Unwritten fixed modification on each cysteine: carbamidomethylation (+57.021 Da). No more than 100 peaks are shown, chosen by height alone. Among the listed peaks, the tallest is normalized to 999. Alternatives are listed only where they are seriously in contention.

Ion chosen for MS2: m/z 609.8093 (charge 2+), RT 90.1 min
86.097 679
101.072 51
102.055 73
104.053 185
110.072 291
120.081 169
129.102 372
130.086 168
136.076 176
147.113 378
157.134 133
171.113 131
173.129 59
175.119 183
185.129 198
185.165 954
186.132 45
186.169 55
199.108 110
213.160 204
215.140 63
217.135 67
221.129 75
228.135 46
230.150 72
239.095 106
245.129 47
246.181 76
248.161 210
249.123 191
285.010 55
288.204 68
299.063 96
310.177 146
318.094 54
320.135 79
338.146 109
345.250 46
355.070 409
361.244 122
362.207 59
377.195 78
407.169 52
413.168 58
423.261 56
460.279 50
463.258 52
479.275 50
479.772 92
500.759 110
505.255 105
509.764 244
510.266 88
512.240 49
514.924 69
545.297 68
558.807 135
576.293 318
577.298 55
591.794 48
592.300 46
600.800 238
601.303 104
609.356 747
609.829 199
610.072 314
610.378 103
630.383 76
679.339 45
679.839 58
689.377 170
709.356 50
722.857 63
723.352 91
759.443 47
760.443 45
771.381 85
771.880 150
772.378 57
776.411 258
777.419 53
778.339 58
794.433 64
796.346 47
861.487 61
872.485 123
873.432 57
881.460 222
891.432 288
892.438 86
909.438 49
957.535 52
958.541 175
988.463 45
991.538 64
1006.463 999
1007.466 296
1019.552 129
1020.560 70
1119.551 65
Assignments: 86.097 L/I immonium, 101.072 Q immonium, 104.053 M immonium, 175.119 y1, 185.165 a2, 186.169 a2 M+1, 213.160 b2, 310.177 b3-H2O, 318.094 internal DDS, 377.195 y3, 505.255 y4, 512.240 b5-H2O, 576.293 y5, 577.298 y5 M+1, 600.800 p-H2O++, 601.303 p-H2O++ M+1, 689.377 y6, 776.411 y7, 777.419 y7 M+1, 873.432 y8-H2O, 891.432 y8, 892.438 y8 M+1, 1006.463 y9, 1007.466 y9 M+1, 1119.551 y10
Suggested sequence: VIDDSIAQAMR
Probability correct: 99%
Lower-ranked matches: nothing close
Precursor error: -2.8 ppm
Bond coverage: 9 of 10
Source protein: Chorismate synthase (aroC, P63613)
Residues: 191-201
Organism: Staphylococcus aureus
Neutral mass: 1217.604 Da
Probable second peptide in the scan: TPFNQAVDVVK (2+, m/z 609.33): 147.113 y1, 199.108 b2, 246.181 y2, 345.250 y3, 460.279 y4, 630.383 y6, 872.485 y8, 1019.552 y9

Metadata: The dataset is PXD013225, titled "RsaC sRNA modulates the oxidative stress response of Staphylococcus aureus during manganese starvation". The material is from Staphylococcus aureus. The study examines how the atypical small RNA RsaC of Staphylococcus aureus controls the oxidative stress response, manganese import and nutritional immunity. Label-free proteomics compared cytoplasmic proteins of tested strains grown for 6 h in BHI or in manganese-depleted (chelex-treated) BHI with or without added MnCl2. Recorded for this sample: material: cytoplasmic proteins; method: label-free nanoLC-MS/MS. Enzyme: trypsin.